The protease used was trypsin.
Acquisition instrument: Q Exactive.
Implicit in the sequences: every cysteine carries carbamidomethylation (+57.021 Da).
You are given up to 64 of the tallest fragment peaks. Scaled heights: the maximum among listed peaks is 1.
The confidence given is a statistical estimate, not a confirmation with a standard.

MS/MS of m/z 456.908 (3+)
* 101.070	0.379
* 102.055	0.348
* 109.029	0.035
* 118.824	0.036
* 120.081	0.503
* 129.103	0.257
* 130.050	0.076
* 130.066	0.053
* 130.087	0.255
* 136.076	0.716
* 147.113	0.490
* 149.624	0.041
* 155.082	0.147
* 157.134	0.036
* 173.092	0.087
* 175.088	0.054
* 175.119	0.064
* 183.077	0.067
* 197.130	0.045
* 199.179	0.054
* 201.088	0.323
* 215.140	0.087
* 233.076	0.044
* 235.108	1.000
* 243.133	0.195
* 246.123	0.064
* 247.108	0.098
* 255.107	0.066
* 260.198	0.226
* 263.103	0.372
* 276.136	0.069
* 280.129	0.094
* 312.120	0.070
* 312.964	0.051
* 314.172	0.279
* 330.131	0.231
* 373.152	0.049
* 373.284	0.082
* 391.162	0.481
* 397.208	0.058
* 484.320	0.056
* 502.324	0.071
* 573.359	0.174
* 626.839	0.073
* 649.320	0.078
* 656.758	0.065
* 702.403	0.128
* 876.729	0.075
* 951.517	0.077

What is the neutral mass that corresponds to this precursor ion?
In daltons, 1367.702, from (m/z − 1.00728) × 3.

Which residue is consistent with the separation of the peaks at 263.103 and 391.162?
Delta = 128.059; match: glutamine (Q) (residue mass 128.059).

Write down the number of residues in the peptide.
The peptide has 11 residues.

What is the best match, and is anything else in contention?
DFQYLEAELIK (99%)

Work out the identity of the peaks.
101.070 is imm(Q), 102.055 is imm(E), 120.081 is imm(F), 129.103 is y1-H2O, 130.087 is y1-NH3, 136.076 is imm(Y), 147.113 is y1, 173.092 is int EA-CO, 183.077 is int EA-H2O, 201.088 is int EA, 215.140 is int LE-CO, 235.108 is a2, 243.133 is int LE, 260.198 is y2, 263.103 is b2, 276.136 is int FQ, 312.120 is int EAE-H2O, 314.172 is int LEA, 330.131 is int EAE, 373.152 is b3-H2O, 373.284 is y3, 391.162 is b3, 502.324 is y4, 573.359 is y5, 702.403 is y6